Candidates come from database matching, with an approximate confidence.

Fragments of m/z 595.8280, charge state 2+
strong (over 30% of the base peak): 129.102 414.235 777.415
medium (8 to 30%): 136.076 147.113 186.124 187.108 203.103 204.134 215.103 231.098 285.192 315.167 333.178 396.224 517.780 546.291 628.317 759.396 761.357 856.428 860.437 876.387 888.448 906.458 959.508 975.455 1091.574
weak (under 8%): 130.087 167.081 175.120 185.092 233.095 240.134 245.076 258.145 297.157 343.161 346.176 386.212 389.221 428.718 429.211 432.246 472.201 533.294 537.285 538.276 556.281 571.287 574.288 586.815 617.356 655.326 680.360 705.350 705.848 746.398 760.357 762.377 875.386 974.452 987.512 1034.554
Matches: {"VGKEPFTVEGK": "99%"}
Elemental formula: C54H87N13O17
Calculated monoisotopic mass: 1189.6343 Da
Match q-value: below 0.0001
Neutral mass: 1189.641 Da
Residues the ladder does not order: none
Identified fragments:
* 129.102 = a2
* 130.087 = y1-17
* 147.113 = y1
* 186.124 = y2-18
* 187.108 = y2-17
* 204.134 = y2
* 258.145 = y5-18(2+)
* 285.192 = b3
* 315.167 = y3-18
* 333.178 = y3
* 346.176 = int PFT
* 396.224 = b4-18
* 414.235 = b4
* 432.246 = y4
* 517.780 = y9(2+)
* 533.294 = y5
* 537.285 = y10-18(2+)
* 546.291 = y10(2+)
* 574.288 = int PFTVE
* 586.815 = p-18(2+)
* 680.360 = y6
* 777.415 = y7
* 888.448 = y8-18
* 906.458 = y8
* 987.512 = b9
* 1034.554 = y9
* 1091.574 = y10

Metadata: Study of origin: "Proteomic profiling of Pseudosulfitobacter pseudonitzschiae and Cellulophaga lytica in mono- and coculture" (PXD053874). Species in the dataset: Cellulophaga lytica and Pseudosulfitobacter pseudonitzschiae. Experimental condition: material: cells from agar colonies; medium: RMAR agar (1.2% agar). The digesting enzyme was trypsin. The mass spectrometer used was Orbitrap Exploris 480, with HCD as the fragmentation method.